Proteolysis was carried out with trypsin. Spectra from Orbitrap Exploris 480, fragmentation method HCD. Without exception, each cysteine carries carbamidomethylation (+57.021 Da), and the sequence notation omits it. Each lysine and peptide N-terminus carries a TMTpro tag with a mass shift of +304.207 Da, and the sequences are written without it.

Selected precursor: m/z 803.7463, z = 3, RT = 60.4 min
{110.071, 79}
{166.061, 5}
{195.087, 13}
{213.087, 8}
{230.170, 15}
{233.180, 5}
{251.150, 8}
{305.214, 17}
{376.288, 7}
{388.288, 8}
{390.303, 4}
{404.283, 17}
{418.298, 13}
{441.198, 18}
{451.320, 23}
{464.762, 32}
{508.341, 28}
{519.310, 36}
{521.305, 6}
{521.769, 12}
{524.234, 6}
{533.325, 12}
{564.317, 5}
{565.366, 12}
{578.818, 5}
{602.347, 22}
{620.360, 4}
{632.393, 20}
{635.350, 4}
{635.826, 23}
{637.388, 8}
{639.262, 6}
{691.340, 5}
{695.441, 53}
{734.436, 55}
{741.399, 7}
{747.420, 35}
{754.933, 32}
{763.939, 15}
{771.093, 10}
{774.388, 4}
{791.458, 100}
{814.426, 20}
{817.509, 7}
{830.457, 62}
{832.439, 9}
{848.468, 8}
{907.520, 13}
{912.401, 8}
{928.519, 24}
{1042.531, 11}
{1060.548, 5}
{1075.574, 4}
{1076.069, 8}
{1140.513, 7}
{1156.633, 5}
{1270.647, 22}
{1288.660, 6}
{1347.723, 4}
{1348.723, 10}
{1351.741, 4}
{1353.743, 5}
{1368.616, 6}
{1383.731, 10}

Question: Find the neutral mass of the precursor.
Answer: Evaluating 3 × (m/z − 1.00728) gives 2408.217 Da.

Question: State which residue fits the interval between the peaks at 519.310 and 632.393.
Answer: Here the gap is 113.083, a match for leucine or isoleucine (L/I) with its residue mass of 113.084.

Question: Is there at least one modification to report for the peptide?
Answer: Yes, it has phosphorylation on T5.

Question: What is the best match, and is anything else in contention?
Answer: VDIDT[Phospho]PDIDIHGPEGK, firm

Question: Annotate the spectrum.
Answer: 110.071 -> immonium H, 195.087 -> HG internal, 213.087 -> PD internal, 251.150 -> IH internal, 305.214 -> intact tag, 376.288 -> a1, 404.283 -> b1, 441.198 -> PDID internal, 451.320 -> y1, 464.762 -> y6(2+), 508.341 -> y2, 519.310 -> b2, 521.305 -> y7(2+), 578.818 -> y8(2+), 620.360 -> y3-NH3, 632.393 -> b3, 637.388 -> y3, 691.340 -> PDIDIH internal, 734.436 -> y4, 741.399 -> y11(2+), 747.420 -> b4, 771.093 -> precursor-H3PO4(3+), 791.458 -> y5, 830.457 -> b5-H3PO4, 928.519 -> y6, 1042.531 -> b7-H3PO4, 1140.513 -> b7, 1156.633 -> y8, 1270.647 -> b9-H3PO4, 1368.616 -> b9, 1383.731 -> b10-H3PO4

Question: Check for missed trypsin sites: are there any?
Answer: No.

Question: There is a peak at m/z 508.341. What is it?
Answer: Peak m/z 508.341 -> y2: the last 2 residues (GK), charge 1+.

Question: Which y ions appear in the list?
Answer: y1, y2, y3, y4, y5, y6, y7, y8 and y11.

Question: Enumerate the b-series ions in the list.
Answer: b1, b2, b3, b4, b7 and b9.